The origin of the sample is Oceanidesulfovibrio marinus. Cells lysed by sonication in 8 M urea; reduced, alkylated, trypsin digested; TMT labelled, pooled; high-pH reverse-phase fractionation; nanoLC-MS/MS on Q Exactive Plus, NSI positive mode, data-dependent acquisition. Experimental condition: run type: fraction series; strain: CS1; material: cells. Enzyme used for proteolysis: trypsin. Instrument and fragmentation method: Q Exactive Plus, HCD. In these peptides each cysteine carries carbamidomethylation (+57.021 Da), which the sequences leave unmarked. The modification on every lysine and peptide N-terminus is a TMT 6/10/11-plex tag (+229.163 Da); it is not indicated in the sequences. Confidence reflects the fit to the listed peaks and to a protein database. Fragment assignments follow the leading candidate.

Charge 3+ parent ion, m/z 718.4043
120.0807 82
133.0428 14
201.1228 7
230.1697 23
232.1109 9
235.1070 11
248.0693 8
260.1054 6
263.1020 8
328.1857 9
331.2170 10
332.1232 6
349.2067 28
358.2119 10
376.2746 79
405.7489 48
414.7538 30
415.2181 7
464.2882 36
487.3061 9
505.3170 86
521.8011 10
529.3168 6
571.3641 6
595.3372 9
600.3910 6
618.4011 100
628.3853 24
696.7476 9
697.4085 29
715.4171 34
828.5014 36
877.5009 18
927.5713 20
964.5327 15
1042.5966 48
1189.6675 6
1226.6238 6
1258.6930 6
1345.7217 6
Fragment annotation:
  376.2746 y1
  505.3170 y2
  618.4011 y3
  877.5009 y5
  964.5327 y6
  1226.6238 y8
  331.2170 b1
  529.3168 b3
  628.3853 b4
  715.4171 b5
  828.5014 b6
  927.5713 b7
  1042.5966 b8
  1189.6675 b9
  487.3061 y2-H2O
  600.3910 y3-H2O
  697.4085 b5-H2O
  1258.6930 b10-H2O
  201.1228 internal TV
  232.1109 internal CV-CO
  235.1070 internal FS
  248.0693 internal SC
  260.1054 internal CV
  263.1020 internal DF
  328.1857 internal IVD
  415.2181 internal SIVD
  120.0807 imm(F)
  133.0428 imm(C(cam))
  230.1697 intact tag
Candidates:
#1 TPTVSIVDFSCVLEK (prob. 99%)
Formula: C91[13C]8H163N19[15N]2O29S
Monoisotopic mass: 2152.1855 Da
Precursor mass error: +2.6 ppm
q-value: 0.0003
Organism: Oceanidesulfovibrio marinus
Cleavage: one end was not made by the enzyme